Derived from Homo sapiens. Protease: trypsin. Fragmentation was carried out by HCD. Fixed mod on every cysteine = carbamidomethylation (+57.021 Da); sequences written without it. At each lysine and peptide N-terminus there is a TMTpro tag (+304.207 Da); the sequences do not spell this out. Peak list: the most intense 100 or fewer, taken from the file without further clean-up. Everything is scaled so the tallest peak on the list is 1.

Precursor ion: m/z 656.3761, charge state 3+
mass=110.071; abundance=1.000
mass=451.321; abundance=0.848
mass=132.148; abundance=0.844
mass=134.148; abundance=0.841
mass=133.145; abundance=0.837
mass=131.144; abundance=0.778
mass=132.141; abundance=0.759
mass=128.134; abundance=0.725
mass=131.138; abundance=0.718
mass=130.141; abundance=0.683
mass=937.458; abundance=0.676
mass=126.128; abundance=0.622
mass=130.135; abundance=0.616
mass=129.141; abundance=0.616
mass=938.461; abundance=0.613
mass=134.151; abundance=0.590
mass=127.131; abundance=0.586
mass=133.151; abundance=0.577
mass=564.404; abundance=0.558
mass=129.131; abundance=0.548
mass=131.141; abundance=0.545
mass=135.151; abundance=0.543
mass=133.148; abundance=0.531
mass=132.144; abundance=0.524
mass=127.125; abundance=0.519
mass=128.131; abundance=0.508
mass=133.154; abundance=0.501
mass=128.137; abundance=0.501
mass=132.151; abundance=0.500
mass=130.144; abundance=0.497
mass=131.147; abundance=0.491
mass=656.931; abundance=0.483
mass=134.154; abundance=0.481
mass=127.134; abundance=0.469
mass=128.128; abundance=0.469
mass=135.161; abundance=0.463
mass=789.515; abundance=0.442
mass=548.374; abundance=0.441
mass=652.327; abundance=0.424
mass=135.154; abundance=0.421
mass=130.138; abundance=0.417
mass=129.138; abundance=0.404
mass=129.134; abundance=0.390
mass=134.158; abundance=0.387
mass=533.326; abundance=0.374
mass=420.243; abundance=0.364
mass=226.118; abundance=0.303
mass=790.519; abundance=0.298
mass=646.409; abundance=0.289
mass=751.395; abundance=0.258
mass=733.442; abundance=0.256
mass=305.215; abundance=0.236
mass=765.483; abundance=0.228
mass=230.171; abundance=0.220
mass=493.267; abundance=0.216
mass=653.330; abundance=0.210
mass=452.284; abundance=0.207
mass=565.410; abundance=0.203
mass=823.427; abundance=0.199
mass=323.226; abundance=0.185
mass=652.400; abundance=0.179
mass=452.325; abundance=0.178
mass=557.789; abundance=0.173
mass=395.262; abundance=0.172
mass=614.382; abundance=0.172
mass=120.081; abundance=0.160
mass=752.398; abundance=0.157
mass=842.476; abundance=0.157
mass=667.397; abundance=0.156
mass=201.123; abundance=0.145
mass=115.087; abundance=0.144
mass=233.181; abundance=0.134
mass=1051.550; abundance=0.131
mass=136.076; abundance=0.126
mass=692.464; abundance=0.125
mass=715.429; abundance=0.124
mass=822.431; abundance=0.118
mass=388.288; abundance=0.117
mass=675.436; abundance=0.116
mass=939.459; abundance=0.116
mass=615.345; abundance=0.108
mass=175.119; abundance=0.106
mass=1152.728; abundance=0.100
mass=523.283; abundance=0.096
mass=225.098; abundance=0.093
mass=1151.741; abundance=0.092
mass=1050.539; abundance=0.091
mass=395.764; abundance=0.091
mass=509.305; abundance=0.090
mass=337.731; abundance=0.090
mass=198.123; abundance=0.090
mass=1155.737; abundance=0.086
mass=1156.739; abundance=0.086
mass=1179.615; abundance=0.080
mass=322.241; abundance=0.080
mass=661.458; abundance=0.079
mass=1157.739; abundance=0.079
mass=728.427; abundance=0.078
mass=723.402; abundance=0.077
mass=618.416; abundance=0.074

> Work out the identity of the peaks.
{"451.321": "y1 +K", "564.404": "y2 +L", "692.464": "y3 +Q", "789.515": "y4 +P", "395.262": "y4^2", "523.283": "b1 +W[Dioxidation]", "652.327": "b2 +E", "751.395": "b3 +V", "822.431": "b4 +A", "937.458": "b5 +D", "1050.539": "b6 +L", "675.436": "y3-NH3", "723.402": "a3", "305.215": "intact tag", "126.128": "tag reporter", "127.125": "tag reporter", "127.131": "tag reporter", "127.134": "tag reporter", "128.128": "tag reporter", "128.131": "tag reporter", "128.134": "tag reporter", "128.137": "tag reporter", "129.131": "tag reporter", "129.134": "tag reporter", "129.138": "tag reporter", "129.141": "tag reporter", "130.135": "tag reporter", "130.138": "tag reporter", "130.141": "tag reporter", "130.144": "tag reporter", "131.138": "tag reporter", "131.141": "tag reporter", "131.144": "tag reporter", "131.147": "tag reporter", "132.141": "tag reporter", "132.144": "tag reporter", "132.148": "tag reporter", "132.151": "tag reporter", "133.145": "tag reporter", "133.148": "tag reporter", "133.151": "tag reporter", "133.154": "tag reporter", "134.148": "tag reporter", "134.151": "tag reporter", "134.154": "tag reporter", "134.158": "tag reporter", "135.151": "tag reporter", "135.154": "tag reporter", "135.161": "tag reporter", "395.764": "y4^2 M+1", "452.325": "y1 M+1", "565.410": "y2 M+1", "653.330": "b2 M+1", "752.398": "b3 M+1", "790.519": "y4 M+1", "938.461": "b5 M+1", "939.459": "b5 M+2"}

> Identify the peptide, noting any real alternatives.
W[Dioxidation]EVADLQPQLK
How sure: probable, 90%
Alternative assignments: none in contention

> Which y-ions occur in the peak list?
y1, y2, y3 and y4.